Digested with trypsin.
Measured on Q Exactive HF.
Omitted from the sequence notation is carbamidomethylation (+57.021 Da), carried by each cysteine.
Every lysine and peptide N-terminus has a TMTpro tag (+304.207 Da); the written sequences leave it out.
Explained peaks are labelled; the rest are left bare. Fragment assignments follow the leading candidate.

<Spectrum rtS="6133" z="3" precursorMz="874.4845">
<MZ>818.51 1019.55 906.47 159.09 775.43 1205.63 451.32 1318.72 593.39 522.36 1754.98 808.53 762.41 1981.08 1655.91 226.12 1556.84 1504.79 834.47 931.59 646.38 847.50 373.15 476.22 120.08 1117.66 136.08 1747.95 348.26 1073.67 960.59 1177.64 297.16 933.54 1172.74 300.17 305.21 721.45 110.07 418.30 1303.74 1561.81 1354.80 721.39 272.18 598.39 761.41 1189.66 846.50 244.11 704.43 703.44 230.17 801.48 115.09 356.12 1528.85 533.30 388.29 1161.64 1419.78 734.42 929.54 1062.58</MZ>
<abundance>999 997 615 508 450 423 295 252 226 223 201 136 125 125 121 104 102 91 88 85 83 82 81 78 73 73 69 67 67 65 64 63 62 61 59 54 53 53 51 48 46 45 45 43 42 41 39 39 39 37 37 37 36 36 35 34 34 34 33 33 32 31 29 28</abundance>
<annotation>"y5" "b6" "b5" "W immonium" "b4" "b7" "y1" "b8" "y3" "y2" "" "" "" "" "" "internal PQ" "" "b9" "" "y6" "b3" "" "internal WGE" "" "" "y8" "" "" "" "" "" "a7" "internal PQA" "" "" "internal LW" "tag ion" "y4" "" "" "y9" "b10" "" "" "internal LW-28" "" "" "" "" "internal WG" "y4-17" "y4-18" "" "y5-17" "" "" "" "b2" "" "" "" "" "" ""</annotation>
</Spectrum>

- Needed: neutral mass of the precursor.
  The neutral mass is 2620.432 Da, from (m/z − 1.00728) × 3.

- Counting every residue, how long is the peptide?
  It has 17 residues.

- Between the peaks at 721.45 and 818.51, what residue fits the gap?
  The residue mass of proline (P) is 97.05, which matches the gap of 97.06.

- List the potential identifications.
  NNLEMLWLWGELPQAAK
Confidence in the match: 0.99

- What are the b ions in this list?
  b2, b3, b4, b5, b6, b7, b8, b9 and b10.

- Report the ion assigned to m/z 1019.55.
  For m/z 1019.55, the assignment is b6: the first 6 residues (NNLEML), charge 1+.

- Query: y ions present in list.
  y1, y2, y3, y4, y5, y6, y8 and y9.